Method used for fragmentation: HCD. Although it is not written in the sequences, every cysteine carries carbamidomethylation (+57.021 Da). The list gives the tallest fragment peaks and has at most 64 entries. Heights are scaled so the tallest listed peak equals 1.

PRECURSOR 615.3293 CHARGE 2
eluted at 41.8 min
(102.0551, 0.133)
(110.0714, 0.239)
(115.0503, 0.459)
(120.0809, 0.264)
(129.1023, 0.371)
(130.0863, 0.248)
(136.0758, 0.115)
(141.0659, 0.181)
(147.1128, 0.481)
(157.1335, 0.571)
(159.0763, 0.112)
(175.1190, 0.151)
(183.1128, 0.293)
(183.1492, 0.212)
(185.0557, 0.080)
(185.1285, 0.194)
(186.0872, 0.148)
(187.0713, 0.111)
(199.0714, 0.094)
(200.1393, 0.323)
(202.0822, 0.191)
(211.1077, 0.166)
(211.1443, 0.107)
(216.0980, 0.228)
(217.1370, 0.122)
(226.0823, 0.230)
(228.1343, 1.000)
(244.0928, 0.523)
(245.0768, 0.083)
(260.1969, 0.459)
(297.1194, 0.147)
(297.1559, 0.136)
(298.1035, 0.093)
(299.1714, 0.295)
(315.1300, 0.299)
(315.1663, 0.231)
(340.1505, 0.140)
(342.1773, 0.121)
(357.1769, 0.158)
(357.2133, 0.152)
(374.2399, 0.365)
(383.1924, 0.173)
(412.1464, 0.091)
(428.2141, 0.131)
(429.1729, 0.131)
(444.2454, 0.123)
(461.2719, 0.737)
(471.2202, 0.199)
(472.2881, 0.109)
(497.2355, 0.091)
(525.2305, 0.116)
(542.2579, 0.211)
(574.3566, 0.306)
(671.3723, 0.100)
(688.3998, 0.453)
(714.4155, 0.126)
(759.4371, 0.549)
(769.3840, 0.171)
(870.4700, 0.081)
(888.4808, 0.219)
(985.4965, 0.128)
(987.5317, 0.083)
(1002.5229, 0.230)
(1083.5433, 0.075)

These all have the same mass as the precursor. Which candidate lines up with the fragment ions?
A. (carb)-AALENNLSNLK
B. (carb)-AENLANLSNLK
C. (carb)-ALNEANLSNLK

Option C. Matched b and y ions by option: 13 for A, 13 for B and 16 for C.

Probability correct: 99%
Fragment annotation: y1 147.1128, y2 260.1969, y3 374.2399, y4 461.2719, y5 574.3566, y6 688.3998, y7 759.4371, y8 888.4808, y9 1002.5229, b1 115.0503, b2 228.1343, b3 342.1773, b4 471.2202, b5 542.2579, b7 769.3840, b10 1083.5433, y1-H2O 129.1023, y1-NH3 130.0863, y3-NH3 357.2133, y4-NH3 444.2454, y6-NH3 671.3723, y8-H2O 870.4700, y9-NH3 985.4965, b5-NH3 525.2305, a2 200.1393, int AN 186.0872, int SN 202.0822, int NE-CO 216.0980, int NE-H2O 226.0823, int NE 244.0928, int NEA-H2O 297.1194, int NLS-H2O 297.1559, int ANL 299.1714, int NEA 315.1300, int NLS 315.1663, int LNE 357.1769, int LNEA 428.2141, int NEAN 429.1729, immonium E 102.0551